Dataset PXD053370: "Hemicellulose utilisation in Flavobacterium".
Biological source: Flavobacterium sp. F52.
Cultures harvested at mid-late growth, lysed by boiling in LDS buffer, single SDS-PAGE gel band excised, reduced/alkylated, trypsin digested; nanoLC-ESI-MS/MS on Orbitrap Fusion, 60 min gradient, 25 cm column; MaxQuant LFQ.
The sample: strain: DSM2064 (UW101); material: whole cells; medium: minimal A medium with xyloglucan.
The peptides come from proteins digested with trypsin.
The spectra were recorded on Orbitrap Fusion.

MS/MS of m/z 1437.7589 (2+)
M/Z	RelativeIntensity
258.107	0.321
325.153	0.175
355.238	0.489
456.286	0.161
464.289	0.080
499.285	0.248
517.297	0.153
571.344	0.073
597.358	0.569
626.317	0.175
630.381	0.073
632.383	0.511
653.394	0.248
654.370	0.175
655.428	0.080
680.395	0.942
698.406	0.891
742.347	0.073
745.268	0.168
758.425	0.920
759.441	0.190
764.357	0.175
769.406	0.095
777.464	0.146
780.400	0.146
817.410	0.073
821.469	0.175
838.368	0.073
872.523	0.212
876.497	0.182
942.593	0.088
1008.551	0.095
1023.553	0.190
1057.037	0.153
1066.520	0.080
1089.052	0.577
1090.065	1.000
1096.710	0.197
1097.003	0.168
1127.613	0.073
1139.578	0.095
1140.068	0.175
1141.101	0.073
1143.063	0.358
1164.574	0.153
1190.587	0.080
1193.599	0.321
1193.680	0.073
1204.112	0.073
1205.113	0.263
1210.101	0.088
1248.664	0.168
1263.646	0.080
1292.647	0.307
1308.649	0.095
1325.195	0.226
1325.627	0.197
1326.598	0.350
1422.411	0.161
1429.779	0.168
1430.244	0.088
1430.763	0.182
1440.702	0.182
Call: LLQLETPPDAIFSSSDFAALGAIQELK (possible, 60%)
Precursor neutral mass: 2873.503 Da
Fragment matches: 517.297 is y(4) | 630.381 is y(5) | 1089.052 is y(21)^2 | 1139.578 is y(22)^2 | 1204.112 is y(23)^2 | 355.238 is b(3) | 597.358 is b(5) | 698.406 is b(6) | 499.285 is y(4)-18 | 680.395 is b(6)-18